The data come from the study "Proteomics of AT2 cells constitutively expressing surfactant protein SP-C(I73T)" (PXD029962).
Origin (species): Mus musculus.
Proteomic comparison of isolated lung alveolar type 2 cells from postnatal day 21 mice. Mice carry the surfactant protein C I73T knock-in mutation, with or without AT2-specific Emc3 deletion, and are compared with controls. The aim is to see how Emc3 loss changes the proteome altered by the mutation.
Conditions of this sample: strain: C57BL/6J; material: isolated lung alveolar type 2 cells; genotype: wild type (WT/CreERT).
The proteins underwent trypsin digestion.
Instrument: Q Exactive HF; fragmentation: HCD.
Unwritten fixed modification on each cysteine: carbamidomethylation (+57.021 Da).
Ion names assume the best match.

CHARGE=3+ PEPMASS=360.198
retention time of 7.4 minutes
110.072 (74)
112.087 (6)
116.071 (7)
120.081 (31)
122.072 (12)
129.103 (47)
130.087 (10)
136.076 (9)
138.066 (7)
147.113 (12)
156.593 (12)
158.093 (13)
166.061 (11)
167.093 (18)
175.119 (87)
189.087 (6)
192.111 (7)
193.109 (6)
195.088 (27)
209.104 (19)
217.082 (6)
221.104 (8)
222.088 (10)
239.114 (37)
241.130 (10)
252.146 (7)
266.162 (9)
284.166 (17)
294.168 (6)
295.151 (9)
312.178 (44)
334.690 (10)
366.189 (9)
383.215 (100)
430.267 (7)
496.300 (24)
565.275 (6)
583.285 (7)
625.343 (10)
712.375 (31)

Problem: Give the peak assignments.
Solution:
mz,ion
110.07,immonium H
112.09,immonium R-17
156.59,y2^2+
158.09,y1-17
175.12,y1
189.09,internal SE-28
192.11,y3^2+
209.10,internal AH
217.08,internal SE
221.10,b2-18
239.11,b2
266.16,internal HK
294.17,y2-18
295.15,y2-17
312.18,y2
366.19,y3-17
383.22,y3
496.30,y4
565.28,b5-18
583.29,b5
625.34,y5
712.38,y6

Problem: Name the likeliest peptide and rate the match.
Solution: THKSEIAHR (99%)

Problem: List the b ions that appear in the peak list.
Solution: b2 and b5.